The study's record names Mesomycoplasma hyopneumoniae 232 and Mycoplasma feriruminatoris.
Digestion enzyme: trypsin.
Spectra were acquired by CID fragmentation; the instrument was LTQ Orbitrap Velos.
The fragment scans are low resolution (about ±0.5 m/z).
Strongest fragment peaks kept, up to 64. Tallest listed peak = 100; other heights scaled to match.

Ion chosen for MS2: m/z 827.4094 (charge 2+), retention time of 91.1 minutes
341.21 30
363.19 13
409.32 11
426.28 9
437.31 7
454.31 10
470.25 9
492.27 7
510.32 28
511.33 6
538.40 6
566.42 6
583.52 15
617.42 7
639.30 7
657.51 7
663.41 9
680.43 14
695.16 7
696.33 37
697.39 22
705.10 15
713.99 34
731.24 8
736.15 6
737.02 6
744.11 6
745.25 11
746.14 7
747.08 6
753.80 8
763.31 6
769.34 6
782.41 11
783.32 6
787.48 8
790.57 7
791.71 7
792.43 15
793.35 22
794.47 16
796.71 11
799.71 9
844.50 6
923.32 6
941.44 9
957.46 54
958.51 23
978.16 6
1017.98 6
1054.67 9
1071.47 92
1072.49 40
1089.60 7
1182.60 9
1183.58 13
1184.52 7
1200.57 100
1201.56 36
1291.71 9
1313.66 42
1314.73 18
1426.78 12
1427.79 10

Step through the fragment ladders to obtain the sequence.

At charge 2+, a precursor m/z of 827.4094 gives a neutral mass of 1652.804 Da.

From the C-terminus, the y series, with water plus one proton (19.018) as its origin:
y? 363.19: +344.17 = residues left unassigned
y? 510.32: +147.13 = F
y? 639.30: +128.98 = E
y? 696.33: +57.03 = G
y? 957.46: +261.13 = tentatively C(+57.02) + T, or F + N, or M(+15.99) + N, order unknown
y? 1071.47: +114.01 = N
y? 1200.57: +129.10 = E
y? 1313.66: +113.09 = L/I
y? 1426.78: +113.12 = L/I
Remainder from the last y ion to MH+: 227.03 = tentatively A + R, or K/Q + V, or L/I + N, order unknown

b ladder (N-terminus first), start = proton (1.007):
b? 341.21: +340.20 = residues left unassigned
b? 454.31: +113.10 = L/I
b? 583.52: +129.21 = E
b? 697.39: +113.87 = N
b? 844.50: +147.11 = F
b? 1291.71: +447.21 = residues left unassigned
Last b ion to whole peptide (MH+, less water): 344.09 = residues left unassigned

b 844.50 plus y 696.33 differs from the neutral mass plus two protons by 113.99 = N

These steps get as far as [227.03 Da]LLENFNGEF[344.17 Da], leaving the gaps open. Read L as L or I.

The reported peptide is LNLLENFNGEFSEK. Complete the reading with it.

LN accounts for the 227.03 gap (calc. 227.127).
SEK accounts for the 344.17 gap (calc. 344.170).
Whole peptide: calculated 1652.805 Da, measured 1652.804.

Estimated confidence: 99%
Fragment matches: y3 = 363.19, y4 = 510.32, y5 = 639.30, y6 = 696.33, y8 = 957.46, y9 = 1071.47, y10 = 1200.57, y11 = 1313.66, y11(2+) = 657.51, y12 = 1426.78, y12(2+) = 713.99, b3 = 341.21, b4 = 454.31, b5 = 583.52, b6 = 697.39, b7 = 844.50, b11 = 1291.71, y4-18 = 492.27, y7-18 = 792.43, y7-17 = 793.35, y8-18(2+) = 470.25, y10-18 = 1182.60, y10-17 = 1183.58, y12-18(2+) = 705.10, b4-17 = 437.31, b5-17 = 566.42, b6-17 = 680.43, b8-17 = 941.44, a4 = 426.28, y4 iso1 = 511.33, y9 iso1 = 1072.49, y10-17 iso1 = 1184.52, y10 iso1 = 1201.56, y11 iso1 = 1314.73, y12 iso1 = 1427.79